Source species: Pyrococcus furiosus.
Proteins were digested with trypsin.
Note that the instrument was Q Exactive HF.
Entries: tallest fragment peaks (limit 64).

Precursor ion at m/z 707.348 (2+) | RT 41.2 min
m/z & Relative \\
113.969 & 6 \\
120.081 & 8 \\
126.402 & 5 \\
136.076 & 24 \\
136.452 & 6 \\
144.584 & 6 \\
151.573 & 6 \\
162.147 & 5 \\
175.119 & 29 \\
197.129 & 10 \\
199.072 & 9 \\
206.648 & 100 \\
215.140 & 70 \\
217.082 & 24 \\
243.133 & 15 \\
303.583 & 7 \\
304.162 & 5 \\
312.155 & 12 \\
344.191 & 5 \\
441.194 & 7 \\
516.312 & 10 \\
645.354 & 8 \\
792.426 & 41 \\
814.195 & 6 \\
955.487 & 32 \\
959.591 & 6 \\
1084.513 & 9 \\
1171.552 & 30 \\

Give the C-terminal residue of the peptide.
Arginine [R].

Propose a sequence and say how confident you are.
- ELSEYFEVIER 0.99

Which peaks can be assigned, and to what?
175.119 y1 | 304.162 y2 | 516.312 y4 | 645.354 y5 | 792.426 y6 | 955.487 y7 | 1084.513 y8 | 1171.552 y9 | 243.133 b2 | 312.155 b3-H2O | 441.194 b4-H2O | 215.140 a2 | 199.072 internal SE-H2O | 217.082 internal SE | 120.081 imm(F) | 136.076 imm(Y)